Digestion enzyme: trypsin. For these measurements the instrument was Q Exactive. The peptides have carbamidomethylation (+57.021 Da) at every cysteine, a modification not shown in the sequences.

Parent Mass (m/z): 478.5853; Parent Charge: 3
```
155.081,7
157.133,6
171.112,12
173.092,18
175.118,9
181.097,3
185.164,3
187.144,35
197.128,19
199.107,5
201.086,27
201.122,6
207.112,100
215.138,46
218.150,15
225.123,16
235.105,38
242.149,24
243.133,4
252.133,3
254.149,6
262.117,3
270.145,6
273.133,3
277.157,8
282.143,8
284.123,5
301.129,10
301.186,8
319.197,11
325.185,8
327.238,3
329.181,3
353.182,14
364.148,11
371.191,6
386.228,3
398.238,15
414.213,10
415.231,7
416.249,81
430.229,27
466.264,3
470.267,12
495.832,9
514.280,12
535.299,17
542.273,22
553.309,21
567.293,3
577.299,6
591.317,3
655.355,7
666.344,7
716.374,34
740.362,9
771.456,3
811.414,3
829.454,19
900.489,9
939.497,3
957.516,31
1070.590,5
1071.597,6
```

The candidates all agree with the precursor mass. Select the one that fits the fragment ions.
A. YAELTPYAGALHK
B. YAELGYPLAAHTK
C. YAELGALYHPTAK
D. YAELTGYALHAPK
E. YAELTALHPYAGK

Option C.

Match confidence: confident
Matched peaks:
- y2, 218.15
- y3, 319.20
- y4, 416.25
- y5, 553.31
- y5^2, 277.16
- y6, 716.37
- y7, 829.45
- y7^2, 415.23
- y8, 900.49
- y9, 957.52
- y10, 1070.59
- b2, 235.11
- b3, 364.15
- y2-NH3, 201.12
- y3-H2O, 301.19
- y4-H2O, 398.24
- y5-H2O, 535.30
- y9-H2O, 939.50
- y11-H2O^2, 591.32
- a2, 207.11
- int TA-H2O, 155.08
- int LG, 171.11
- int TA, 173.09
- int PT-H2O, 181.10
- int PT, 199.11
- int AE, 201.09
- int EL-CO, 215.14
- int EL-H2O, 225.12
- int LGA, 242.15
- int EL, 243.13
- int PTA-H2O, 252.13
- int PTA, 270.15
- int YH-CO, 273.13
- int YH, 301.13
- int AELG, 371.19
- int LYH, 414.21
- y10 iso1, 1071.60